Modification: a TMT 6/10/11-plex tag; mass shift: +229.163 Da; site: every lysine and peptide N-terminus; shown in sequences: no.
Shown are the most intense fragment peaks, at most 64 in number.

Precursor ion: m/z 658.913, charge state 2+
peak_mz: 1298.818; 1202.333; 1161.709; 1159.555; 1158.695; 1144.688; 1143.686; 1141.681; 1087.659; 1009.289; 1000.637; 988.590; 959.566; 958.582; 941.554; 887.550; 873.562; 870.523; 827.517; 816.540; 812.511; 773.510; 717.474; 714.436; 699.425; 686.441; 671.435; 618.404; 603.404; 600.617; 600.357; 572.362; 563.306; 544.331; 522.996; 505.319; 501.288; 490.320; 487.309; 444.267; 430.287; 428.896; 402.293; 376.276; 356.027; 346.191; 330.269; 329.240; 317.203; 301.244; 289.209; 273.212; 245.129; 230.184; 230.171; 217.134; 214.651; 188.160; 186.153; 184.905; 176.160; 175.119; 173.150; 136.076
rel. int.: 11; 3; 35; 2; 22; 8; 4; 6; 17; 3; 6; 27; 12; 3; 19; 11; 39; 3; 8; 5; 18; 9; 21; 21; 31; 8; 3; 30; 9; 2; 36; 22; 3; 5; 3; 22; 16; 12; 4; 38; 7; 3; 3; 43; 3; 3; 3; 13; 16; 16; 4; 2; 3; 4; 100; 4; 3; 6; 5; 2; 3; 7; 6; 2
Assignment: VDGVVLEK (0.99)
Modifications: only the fixed ones | Explained intensity: 61% | Cleavages seen: 7 of 7 | Precursor neutral mass: 1315.811 Da
Ions assigned:
whole tag: 230.171
y1: 376.276
y6: 873.562
b2: 444.267
b4: 600.357
b5: 699.425
y3: 618.404
y7: 988.590
y2: 505.319
a4: 572.362
y4: 717.474
b7: 941.554
b6: 812.511
b3: 501.288
a1: 301.244
b1: 329.240
y5: 816.540
y2-H2O: 487.309
a5: 671.435

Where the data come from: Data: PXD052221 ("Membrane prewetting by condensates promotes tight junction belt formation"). Organism: Canis lupus familiaris. Sample details: strain: MDCK-II. The enzyme used for digestion was trypsin. Instrument | Orbitrap Fusion Lumos.